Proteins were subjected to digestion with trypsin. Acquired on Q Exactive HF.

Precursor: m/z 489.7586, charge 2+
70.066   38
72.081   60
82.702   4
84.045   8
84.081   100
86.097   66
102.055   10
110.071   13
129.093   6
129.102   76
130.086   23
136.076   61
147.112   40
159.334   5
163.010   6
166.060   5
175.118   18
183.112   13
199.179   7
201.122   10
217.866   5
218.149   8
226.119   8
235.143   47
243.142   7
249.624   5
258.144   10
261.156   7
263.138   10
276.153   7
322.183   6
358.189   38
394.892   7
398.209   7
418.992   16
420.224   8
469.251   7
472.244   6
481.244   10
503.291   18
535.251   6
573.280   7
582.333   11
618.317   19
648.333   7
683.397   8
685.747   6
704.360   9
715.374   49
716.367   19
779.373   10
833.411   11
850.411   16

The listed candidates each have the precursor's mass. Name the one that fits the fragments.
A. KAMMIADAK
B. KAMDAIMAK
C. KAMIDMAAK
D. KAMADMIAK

Option C. Compare the matched b and y ions: 5 for A, 5 for B, 7 for C and 5 for D.

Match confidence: confident
Assigned peaks:
| m/z | ion |
|---|---|
| 84.081 | Imm-K-NH3 |
| 86.097 | Imm-L/I |
| 129.102 | y1-H2O |
| 130.086 | y1-NH3 |
| 147.112 | y1 |
| 183.112 | b2-NH3 |
| 201.122 | y2-NH3 |
| 218.149 | y2 |
| 420.224 | y4 |
| 481.244 | parent-NH3^2+ |
| 535.251 | y5 |
| 648.333 | y6 |
| 779.373 | y7 |
| 850.411 | y8 |